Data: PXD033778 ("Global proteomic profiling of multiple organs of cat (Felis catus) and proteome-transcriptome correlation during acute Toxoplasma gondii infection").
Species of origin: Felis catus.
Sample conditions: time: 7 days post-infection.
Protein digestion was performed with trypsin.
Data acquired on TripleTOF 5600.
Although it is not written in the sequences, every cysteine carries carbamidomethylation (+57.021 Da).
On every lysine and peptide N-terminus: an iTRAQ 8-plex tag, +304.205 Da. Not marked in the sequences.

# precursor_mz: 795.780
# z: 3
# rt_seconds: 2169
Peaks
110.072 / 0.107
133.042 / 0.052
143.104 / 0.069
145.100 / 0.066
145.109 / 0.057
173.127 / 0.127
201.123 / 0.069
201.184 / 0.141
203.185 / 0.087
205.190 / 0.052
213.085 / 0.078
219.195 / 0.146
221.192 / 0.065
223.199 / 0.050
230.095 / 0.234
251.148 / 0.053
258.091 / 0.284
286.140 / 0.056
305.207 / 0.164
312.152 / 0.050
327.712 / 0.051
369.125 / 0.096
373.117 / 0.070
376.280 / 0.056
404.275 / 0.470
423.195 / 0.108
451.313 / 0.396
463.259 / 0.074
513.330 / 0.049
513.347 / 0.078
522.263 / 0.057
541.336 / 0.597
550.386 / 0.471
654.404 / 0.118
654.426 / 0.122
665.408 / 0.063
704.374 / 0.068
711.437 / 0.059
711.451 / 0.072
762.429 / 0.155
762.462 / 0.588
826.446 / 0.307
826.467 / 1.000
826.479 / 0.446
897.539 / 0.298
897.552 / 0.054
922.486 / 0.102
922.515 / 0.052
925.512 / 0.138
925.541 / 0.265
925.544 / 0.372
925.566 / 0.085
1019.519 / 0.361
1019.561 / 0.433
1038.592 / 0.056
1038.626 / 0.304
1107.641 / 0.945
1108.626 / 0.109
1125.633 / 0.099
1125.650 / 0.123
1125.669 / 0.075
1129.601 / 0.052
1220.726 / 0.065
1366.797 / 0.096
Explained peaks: 110.072 = imm(H); 133.042 = imm(C(cam)); 173.127 = int. IS-CO; 201.123 = int. IS; 213.085 = int. PD; 230.095 = int. PC-CO; 251.148 = int. HL; 258.091 = int. PC; 286.140 = int. LGD; 312.152 = int. PDV; 327.712 = b3 2+; 373.117 = int. CPD; 376.280 = a1; 404.275 = b1; 423.195 = int. HLGD; 451.313 = y1; 513.347 = a2; 541.336 = b2; 550.386 = y2; 654.426 = b3; 665.408 = y3; 711.451 = b4; 762.462 = y4; 826.467 = b5; 897.539 = a6; 922.486 = y5; 925.541 = b6; 1019.561 = y6; 1038.626 = b7; 1107.641 = b8-H2O; 1125.650 = b8; 1129.601 = y7-H2O; 1220.726 = b9-H2O; 1366.797 = b10
Best candidate: VHLGDVISIQPCPDVK
Reliability: very high
Mods: only the fixed ones | Formula: C92[13C]14H177N27[15N]2O30S | Intensity explained: 68% | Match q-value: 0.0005 | Protein match: Transitional endoplasmic reticulum ATPase (VCP, A0ABI7XMA1) | Residues: 94-109 | Precursor neutral mass: 2384.318 Da | Order taken from the database: I9-Q10